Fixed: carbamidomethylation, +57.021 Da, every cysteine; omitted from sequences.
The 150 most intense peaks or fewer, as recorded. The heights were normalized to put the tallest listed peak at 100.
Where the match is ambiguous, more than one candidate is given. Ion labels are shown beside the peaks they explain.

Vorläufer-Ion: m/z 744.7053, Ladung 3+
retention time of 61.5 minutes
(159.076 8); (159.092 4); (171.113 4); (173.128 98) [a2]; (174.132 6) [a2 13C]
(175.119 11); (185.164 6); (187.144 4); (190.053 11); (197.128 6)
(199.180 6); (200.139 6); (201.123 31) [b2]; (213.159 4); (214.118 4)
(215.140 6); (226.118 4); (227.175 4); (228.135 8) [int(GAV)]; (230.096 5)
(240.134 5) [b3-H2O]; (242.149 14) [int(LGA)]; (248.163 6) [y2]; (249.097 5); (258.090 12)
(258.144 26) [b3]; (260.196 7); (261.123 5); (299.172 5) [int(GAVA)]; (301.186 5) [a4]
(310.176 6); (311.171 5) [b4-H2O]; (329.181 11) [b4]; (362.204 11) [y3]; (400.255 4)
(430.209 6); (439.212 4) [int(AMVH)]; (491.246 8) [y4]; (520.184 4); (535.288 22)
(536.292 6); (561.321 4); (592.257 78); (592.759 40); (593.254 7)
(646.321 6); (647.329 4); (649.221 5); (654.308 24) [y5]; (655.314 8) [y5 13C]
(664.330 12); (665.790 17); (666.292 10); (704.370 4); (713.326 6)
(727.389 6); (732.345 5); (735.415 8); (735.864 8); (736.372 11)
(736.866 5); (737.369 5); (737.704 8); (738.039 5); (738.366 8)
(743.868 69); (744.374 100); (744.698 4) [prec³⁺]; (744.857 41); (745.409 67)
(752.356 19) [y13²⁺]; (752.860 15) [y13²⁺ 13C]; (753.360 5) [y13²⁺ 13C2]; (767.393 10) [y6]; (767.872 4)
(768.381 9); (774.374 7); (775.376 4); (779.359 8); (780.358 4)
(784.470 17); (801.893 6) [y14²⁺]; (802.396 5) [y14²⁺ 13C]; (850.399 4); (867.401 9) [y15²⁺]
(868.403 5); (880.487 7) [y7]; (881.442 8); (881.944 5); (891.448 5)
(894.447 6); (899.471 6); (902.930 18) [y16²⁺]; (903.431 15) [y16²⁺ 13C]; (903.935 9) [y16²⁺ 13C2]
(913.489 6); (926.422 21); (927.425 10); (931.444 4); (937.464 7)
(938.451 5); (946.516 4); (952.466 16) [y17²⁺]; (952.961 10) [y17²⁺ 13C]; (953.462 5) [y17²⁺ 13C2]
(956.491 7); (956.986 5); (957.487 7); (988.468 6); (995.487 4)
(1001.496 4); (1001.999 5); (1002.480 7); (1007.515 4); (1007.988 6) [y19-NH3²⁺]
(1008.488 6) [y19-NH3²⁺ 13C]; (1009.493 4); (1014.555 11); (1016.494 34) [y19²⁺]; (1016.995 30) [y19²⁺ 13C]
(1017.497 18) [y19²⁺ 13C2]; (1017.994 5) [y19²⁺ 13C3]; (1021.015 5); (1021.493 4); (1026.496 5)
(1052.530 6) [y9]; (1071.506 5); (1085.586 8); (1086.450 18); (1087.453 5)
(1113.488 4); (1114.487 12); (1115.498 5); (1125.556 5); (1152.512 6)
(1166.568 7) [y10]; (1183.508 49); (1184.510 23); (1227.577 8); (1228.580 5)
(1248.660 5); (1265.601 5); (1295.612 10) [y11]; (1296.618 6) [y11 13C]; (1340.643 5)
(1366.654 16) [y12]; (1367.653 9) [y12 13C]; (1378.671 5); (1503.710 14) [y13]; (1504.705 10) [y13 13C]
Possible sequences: {"SLGAVAMVHAENGDLIYENTK": 0.99}
Mods: none
Molecular formula: C96H154N26O33S
Theoretical neutral mass: 2231.0892 Da
Explained intensity: 35%
Bond coverage: 17 of 20
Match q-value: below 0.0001

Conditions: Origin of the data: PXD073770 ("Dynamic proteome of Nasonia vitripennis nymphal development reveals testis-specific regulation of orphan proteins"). The sample was taken from Nasonia vitripennis. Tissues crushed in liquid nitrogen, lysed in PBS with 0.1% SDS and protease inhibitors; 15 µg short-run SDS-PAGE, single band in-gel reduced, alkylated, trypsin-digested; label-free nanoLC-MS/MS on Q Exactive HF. Proteins were cut into peptides with trypsin. Data were collected on Q Exactive HF.